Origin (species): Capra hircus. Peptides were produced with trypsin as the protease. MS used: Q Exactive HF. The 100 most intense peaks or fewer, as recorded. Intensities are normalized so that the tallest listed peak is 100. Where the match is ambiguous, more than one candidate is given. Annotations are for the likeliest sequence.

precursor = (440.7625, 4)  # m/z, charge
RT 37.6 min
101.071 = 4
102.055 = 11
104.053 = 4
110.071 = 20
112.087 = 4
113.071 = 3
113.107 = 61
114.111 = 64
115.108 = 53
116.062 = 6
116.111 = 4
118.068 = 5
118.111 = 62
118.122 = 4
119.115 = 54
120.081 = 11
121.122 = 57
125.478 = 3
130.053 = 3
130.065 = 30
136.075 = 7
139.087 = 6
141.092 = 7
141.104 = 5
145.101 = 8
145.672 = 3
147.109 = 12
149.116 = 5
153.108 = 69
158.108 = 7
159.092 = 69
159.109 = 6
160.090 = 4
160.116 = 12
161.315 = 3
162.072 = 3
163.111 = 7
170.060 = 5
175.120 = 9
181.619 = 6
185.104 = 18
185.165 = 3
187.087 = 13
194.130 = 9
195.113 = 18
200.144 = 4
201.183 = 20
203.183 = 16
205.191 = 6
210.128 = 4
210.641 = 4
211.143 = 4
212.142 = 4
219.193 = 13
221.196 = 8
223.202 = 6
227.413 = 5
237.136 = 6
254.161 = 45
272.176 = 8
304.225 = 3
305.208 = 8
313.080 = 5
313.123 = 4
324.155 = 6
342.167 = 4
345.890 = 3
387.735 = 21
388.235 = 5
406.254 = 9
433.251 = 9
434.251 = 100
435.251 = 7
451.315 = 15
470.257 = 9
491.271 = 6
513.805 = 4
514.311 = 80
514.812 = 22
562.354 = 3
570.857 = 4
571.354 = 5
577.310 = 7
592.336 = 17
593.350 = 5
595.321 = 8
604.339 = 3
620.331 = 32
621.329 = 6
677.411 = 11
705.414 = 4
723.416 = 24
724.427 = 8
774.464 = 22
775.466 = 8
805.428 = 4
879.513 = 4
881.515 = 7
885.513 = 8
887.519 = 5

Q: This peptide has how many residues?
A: Residue count: 9.

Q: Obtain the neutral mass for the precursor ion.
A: 1759.021 Da, calculated as (m/z − 1.00728) × 4.

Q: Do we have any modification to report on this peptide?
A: Yes. To report: an iTRAQ 8-plex tag on the N-terminus and an iTRAQ 8-plex tag on K9.

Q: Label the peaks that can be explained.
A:
y1 451.315
y3 677.411
y4 774.464
y4++ 387.735
y6++ 514.311
y7++ 570.857
b1 434.251
b2 620.331
y2-H2O 562.354
a1 406.254
a2 592.336
a3 705.414
int PPE 324.155
int PRPPE 577.310
imm(E) 102.055
imm(R-NH3) 112.087
imm(W) 159.092
reporter 113.107
reporter 114.111
reporter 115.108
reporter 116.111
reporter 118.111
reporter 118.122
reporter 119.115
reporter 121.122
y4++ M+1 388.235
b1 M+1 435.251
y6++ M+1 514.812
y7++ M+1 571.354
b2 M+1 621.329
y4 M+1 775.466

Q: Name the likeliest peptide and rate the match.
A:
#1 [iTRAQ8plex]-EWIPRPPEK[iTRAQ8plex] - 98%